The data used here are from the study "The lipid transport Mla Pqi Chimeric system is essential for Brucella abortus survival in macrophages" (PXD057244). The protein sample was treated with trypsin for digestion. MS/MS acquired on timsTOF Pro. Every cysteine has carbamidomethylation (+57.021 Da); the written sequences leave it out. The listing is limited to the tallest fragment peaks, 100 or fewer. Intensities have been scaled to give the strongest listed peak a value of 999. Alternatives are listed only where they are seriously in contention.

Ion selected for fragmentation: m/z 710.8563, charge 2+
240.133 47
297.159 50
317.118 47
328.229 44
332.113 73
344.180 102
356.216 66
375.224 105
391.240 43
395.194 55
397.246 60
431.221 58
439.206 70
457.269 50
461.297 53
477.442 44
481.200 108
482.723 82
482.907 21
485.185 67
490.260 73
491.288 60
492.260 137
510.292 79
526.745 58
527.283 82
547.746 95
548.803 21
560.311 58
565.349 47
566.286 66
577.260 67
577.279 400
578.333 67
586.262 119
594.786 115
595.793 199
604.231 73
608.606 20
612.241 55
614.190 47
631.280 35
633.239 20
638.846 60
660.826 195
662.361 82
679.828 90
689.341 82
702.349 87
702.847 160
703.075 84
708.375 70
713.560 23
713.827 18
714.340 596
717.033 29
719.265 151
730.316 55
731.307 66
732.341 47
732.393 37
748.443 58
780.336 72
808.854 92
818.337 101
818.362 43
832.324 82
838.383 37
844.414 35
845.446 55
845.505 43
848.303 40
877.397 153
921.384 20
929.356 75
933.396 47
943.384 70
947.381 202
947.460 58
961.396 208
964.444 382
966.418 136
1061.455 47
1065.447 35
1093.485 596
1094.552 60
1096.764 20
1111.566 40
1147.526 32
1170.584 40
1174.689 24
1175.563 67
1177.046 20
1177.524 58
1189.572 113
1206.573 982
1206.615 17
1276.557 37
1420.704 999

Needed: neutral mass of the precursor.
1419.698 Da, found by subtracting 1.00728 from the m/z and multiplying the difference by 2.

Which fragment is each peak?
375.224 is y3 +EVK; 490.260 is y4 +D; 577.279 is y5 +S; 714.340 is y6 +H; 877.397 is y7 +Y; 439.206 is y7++; 964.444 is y8 +S; 482.723 is y8++; 1093.485 is y9 +E; 1206.573 is y10 +I; 328.229 is b3 +TLI; 457.269 is b4 +E; 844.414 is b7 +SYH; 594.786 is y10-H2O++; 689.341 is b6-H2O; 702.349 is parent-NH3++; 1420.704 is parent; 356.216 is int. LIE

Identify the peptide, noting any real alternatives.
* TLIESYHSDEVK (0.99)